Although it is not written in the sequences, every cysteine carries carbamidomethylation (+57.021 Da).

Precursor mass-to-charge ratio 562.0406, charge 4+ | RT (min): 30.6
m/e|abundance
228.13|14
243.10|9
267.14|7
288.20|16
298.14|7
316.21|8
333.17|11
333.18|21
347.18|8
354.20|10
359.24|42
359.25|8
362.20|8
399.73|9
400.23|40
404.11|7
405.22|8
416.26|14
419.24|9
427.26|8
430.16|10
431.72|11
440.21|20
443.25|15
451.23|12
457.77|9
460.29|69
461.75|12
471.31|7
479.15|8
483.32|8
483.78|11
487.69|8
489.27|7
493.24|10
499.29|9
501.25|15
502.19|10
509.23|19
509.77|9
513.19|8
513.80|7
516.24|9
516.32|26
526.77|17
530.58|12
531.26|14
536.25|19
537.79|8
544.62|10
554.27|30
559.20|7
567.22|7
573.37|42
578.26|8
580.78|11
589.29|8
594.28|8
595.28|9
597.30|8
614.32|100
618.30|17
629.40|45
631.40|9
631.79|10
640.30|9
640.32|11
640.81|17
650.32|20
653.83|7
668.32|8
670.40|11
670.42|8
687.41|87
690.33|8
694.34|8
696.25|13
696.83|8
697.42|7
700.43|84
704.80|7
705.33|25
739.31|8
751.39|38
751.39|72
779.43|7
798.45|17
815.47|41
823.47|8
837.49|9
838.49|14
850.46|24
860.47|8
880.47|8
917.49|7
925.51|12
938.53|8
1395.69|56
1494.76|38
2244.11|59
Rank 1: RSGVVDHVAENDEHALEIVR [almost certain]
Formula: C94H153N31O33
Monoisotopic mass: 2244.1247 Da
Mass error: +3.8 ppm
Source protein: Methylcrotonyl-CoA carboxylase carboxyl transferase subunit (CCNA_02252, A0A0H3CBL1)
Species: Caulobacter vibrioides
Peaks accounted for:
m/z 400.23: b4+
m/z 419.24: y7++
m/z 451.23: internal VVDH
m/z 471.31: a5+
m/z 483.78: y8++
m/z 499.29: b5+
m/z 516.32: y4+
m/z 544.62: y14+++
m/z 589.29: y10-H2O++
m/z 597.30: b6-NH3+
m/z 614.32: b6+
m/z 629.40: y5+
m/z 631.79: b12-NH3++
m/z 640.30: b12++
m/z 653.83: y11-H2O++
m/z 700.43: y6+
m/z 751.39: b7+
m/z 837.49: y7+
m/z 850.46: b8+
m/z 1395.69: y12+
m/z 1494.76: y13+

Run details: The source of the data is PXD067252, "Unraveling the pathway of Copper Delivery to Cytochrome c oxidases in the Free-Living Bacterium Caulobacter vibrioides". The origin of the sample is Caulobacter vibrioides NA1000. Recorded for this sample: strain: NA1000; material: whole cells. Enzymatic digestion was performed using trypsin. Acquired on timsTOF Pro.